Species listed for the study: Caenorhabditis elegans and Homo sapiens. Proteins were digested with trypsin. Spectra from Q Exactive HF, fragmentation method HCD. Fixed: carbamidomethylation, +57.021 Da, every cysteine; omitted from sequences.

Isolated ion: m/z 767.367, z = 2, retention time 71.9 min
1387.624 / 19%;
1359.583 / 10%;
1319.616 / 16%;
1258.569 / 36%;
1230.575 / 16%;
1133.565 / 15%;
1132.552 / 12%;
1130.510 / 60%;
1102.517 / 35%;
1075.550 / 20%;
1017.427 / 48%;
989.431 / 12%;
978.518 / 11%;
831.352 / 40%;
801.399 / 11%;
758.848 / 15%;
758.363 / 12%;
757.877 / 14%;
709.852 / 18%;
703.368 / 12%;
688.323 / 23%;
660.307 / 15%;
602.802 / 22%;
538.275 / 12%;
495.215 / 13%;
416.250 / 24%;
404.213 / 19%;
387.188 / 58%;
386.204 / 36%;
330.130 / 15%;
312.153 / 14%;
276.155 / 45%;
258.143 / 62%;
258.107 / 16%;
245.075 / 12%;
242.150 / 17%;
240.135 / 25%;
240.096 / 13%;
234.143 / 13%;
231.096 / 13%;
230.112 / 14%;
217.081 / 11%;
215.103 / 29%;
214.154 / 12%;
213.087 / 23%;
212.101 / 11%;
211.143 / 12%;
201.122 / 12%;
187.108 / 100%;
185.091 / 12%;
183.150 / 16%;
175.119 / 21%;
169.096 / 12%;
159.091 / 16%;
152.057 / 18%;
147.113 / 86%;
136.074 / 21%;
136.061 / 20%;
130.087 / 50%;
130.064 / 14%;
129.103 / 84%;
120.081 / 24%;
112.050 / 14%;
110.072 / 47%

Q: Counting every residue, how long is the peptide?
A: Length: 12 residues.

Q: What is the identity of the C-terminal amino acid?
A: Lysine (K).

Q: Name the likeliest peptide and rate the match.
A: DVDETRDWIQEK (prob. 0.99)

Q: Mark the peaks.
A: 129.103 [y1-H2O], 130.087 [y1-NH3], 147.113 [y1], 159.091 [imm W], 187.108 [a2], 213.087 [int(ET-H2O)], 214.154 [int(IQ-CO)], 215.103 [b2], 217.081 [int(DE-CO)], 230.112 [int(QE-CO)], 231.096 [int(ET)], 240.096 [int(QE-H2O)], 242.150 [int(IQ)], 245.075 [int(DE)], 258.107 [int(QE)], 258.143 [y2-H2O], 276.155 [y2], 330.130 [b3], 386.204 [y3-H2O], 387.188 [y3-NH3], 404.213 [y3], 538.275 [y8^2], 602.802 [y9^2], 660.307 [y10^2], 709.852 [y11^2], 758.363 [parent-H2O^2], 758.848 [parent-NH3^2], 831.352 [b7], 989.431 [a8], 1017.427 [b8], 1075.550 [y8], 1102.517 [a9], 1130.510 [b9], 1230.575 [a10], 1258.569 [b10], 1319.616 [y10], 1387.624 [b11]

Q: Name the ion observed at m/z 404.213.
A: The identity of the m/z 404.213 peak is y3: the last 3 residues (QEK), charge 1+.

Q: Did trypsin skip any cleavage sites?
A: 1 found, after R6.

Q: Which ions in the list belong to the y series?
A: y1, y2, y3, y8, y9, y10 and y11.

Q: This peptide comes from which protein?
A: Spectrin alpha chain (spc-1, Q21408, Caenorhabditis elegans), residues 1205 to 1216.